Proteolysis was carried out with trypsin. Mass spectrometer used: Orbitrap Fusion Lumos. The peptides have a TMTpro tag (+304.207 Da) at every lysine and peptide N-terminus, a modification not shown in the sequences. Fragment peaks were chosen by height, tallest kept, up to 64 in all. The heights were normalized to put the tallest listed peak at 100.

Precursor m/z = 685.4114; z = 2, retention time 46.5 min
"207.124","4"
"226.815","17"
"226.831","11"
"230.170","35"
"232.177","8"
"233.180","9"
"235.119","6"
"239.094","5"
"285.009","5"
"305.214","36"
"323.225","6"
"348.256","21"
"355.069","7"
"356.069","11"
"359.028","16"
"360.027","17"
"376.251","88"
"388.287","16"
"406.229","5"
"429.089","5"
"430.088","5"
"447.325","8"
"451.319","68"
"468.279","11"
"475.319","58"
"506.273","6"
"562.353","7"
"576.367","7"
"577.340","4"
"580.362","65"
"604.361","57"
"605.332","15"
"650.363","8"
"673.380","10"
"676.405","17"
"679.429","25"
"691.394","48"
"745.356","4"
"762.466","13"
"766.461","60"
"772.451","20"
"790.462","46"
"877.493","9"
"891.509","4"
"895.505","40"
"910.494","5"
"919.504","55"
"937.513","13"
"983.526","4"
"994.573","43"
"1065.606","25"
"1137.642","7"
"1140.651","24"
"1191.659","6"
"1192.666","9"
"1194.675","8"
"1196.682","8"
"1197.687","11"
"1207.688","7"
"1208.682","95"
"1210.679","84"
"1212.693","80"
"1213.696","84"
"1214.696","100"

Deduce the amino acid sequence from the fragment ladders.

The uncharged mass of the precursor at m/z 685.4114 (2+) is 1368.808 Da.

y series read C-terminus first; origin at water plus a proton (19.018):
y1 451.319: +432.301 = K(+304.21)
y2 580.362: +129.043 = E
y3 679.429: +99.067 = V
y4 766.461: +87.032 = S
y5 895.505: +129.044 = E
y6 994.573: +99.068 = V
Intact peptide (MH+) less the final y ion: 375.24 = A with the terminal +304.21

Reading the b ions from the N-terminus, with a proton (1.007) as the start:
b1 376.251: +375.244 = A with the terminal +304.21
b2 475.319: +99.068 = V
b3 604.361: +129.042 = E
b4 691.394: +87.033 = S
b5 790.462: +99.068 = V
b6 919.504: +129.042 = E
What is left from the last b ion to MH+ less water: 432.30 = K(+304.21)

Assigned peptide AVESVEK, theoretical mass 1368.811 Da.

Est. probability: 99%
Fragment annotation:
y1+: 451.319
y2+: 580.362
y3+: 679.429
y4+: 766.461
y5+: 895.505
y6+: 994.573
b1+: 376.251
b2+: 475.319
b3+: 604.361
b4+: 691.394
b5+: 790.462
b6+: 919.504
y2-H2O+: 562.353
y5-H2O+: 877.493
b4-H2O+: 673.380
b5-H2O+: 772.451
a1+: 348.256
a2+: 447.325
a3+: 576.367
a5+: 762.466
a6+: 891.509
precursor-H2O++: 676.405
whole tag: 305.214